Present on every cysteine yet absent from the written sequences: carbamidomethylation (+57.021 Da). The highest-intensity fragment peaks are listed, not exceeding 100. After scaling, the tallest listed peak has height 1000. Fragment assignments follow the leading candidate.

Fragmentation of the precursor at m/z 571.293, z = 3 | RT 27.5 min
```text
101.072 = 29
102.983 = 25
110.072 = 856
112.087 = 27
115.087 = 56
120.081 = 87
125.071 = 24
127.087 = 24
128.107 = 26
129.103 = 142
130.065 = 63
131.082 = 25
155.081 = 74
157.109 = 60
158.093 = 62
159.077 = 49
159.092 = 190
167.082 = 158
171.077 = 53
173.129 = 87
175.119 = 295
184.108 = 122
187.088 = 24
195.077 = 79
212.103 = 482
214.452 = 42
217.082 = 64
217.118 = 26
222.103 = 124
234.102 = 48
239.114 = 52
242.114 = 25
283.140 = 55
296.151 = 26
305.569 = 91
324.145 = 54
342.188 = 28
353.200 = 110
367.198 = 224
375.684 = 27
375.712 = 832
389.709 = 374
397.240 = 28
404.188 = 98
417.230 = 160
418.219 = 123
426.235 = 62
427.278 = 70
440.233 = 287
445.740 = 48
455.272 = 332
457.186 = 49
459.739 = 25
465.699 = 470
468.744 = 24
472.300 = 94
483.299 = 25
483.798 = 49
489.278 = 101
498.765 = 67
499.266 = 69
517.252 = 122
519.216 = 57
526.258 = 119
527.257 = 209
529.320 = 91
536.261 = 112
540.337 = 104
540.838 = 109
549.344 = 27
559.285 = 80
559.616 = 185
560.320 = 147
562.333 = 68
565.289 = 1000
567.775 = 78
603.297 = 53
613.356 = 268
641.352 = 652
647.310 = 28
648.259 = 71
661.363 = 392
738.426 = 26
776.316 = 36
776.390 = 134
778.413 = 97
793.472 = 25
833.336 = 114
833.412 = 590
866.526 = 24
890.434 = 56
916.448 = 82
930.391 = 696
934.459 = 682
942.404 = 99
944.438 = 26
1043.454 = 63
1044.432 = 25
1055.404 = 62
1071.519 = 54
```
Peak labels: y(1) +R 175.119; y(4) +SQV 489.278; y(5) +A 560.320; y(6) +T 661.363; y(7) +D 776.390; y(8) +G 833.412; y(9) +T 934.459; y(10) +H 1071.519; y(10)(2+) 536.261; b(3) +RNA 342.188; b(4) +L 455.272; b(5) +W 641.352; b(6) +H 778.413; b(6)(2+) 389.709; b(7)(2+) +T 440.233; b(8)(2+) +G 468.744; b(9)(2+) +D 526.258; y(1)-H2O 157.109; y(1)-NH3 158.093; y(9)-H2O 916.448; y(10)-H2O(2+) 527.257; b(8)-H2O(2+) 459.739; b(9)-H2O(2+) 517.252; b(10)-H2O(2+) 567.775; b(11)-H2O(2+) 603.297; a(4) 427.278; a(5) 613.356; precursor-H2O(3+) 565.289; int. TG-CO 131.082; int. TG 159.077; int. DT 217.082; int. HT 239.114; int. WH-CO 296.151; int. WH 324.145; Imm-Q 101.072; Imm-H 110.072; Imm-R-NH3 112.087; Imm-W 159.092
Sequence: RNALWHTGDTASQVR
Confidence: confident
Also possible: none found
Share of listed intensity explained: 54%
Bonds covered: 10 of 14
Precursor neutral mass: 1710.857 Da
Order taken from the database: R1-A3, S12-V14

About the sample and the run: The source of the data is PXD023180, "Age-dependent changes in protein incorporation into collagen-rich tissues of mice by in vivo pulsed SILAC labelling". The sample under study is from Mus musculus. Conditions of this sample: treatment: pulsed SILAC heavy lysine diet. Peptides were generated by digestion with trypsin. The data were collected using HCD fragmentation.